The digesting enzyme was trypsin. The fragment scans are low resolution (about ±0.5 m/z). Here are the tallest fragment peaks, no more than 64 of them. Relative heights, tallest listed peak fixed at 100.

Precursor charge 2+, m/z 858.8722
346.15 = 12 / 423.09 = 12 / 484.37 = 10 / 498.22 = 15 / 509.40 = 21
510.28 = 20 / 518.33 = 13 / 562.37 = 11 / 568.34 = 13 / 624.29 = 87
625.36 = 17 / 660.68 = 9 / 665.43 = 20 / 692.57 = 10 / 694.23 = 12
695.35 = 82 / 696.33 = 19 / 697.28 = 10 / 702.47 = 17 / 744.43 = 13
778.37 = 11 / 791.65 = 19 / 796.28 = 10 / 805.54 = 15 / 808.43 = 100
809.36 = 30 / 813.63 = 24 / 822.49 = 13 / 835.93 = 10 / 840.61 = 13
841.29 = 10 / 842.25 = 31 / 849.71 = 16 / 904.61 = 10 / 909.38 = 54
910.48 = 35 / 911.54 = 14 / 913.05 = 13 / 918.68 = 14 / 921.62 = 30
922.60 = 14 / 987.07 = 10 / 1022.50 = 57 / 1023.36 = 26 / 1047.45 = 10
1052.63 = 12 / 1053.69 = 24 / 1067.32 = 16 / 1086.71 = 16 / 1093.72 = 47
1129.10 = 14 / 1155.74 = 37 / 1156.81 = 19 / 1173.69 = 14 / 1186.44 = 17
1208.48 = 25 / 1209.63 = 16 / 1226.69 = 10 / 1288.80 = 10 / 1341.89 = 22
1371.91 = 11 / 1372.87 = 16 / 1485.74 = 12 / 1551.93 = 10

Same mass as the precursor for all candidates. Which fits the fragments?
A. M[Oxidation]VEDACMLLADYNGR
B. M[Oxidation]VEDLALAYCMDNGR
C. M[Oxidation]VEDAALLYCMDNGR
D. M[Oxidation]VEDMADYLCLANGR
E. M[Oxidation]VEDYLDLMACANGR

(A)

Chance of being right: 99%
Ions assigned:
m/z 346.15: y3
m/z 509.40: y4
m/z 562.37: b5
m/z 624.29: y5
m/z 625.36: y5 iso1
m/z 665.43: b6
m/z 695.35: y6
m/z 696.33: y6 iso1
m/z 778.37: b7-18
m/z 796.28: b7
m/z 808.43: y7
m/z 809.36: y7 iso1
m/z 904.61: y8-17
m/z 909.38: b8
m/z 910.48: b8 iso1
m/z 921.62: y8
m/z 922.60: y8 iso1
m/z 1022.50: b9
m/z 1023.36: b9 iso1
m/z 1052.63: y9
m/z 1093.72: b10
m/z 1155.74: y10
m/z 1156.81: y10 iso1
m/z 1208.48: b11
m/z 1209.63: b11 iso1
m/z 1226.69: y11
m/z 1341.89: y12
m/z 1485.74: b13